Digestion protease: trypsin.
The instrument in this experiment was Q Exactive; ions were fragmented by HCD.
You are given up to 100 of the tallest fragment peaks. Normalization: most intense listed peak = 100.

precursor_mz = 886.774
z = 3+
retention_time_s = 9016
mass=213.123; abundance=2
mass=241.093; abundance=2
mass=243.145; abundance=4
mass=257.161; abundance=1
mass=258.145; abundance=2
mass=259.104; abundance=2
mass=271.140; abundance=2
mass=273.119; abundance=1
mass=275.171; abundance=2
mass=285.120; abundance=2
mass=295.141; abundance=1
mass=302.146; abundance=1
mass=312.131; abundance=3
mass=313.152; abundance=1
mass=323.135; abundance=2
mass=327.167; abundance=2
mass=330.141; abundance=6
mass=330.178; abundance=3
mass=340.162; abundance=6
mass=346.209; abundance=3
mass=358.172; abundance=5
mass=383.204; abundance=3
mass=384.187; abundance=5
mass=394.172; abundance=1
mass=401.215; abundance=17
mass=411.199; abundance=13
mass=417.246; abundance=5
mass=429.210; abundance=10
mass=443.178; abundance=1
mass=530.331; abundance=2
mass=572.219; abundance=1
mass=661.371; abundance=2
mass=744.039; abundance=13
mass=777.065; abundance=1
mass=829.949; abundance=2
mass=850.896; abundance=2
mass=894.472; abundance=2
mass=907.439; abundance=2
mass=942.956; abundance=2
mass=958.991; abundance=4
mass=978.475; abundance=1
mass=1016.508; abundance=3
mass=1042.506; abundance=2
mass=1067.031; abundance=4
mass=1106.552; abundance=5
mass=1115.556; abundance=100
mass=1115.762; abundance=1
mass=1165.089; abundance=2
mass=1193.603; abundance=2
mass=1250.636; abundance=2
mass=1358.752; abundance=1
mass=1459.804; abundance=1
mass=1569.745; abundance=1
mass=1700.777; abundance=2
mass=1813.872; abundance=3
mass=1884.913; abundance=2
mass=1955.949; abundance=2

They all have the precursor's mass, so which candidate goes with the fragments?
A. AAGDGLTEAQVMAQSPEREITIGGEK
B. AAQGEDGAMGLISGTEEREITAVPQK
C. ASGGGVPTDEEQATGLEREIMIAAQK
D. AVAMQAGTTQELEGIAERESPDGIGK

Candidate C.

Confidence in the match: 0.99
Fragment annotation:
y20 2+	1115.556
a6	401.215
b6-H2O	411.199
b6	429.210
b5	330.141
y4	417.246
int(QATG)	358.172
y20-H2O 2+	1106.552
y19 2+	1067.031
y17 2+	958.991
y3	346.209
y18 2+	1016.508
b5-H2O	312.131
int(SGGG)	259.104
int(AAQ)	271.140
y16 2+	894.472
y15 2+	829.949
y6	661.371
y5	530.331
y2	275.171
y2-NH3	258.145
y22 2+	1193.603
y21 2+	1165.089
y13	1459.804
a5	302.146
y2-H2O	257.161
y12	1358.752
int(PTDE)	443.178
int(PTDEE)	572.219
b4	273.119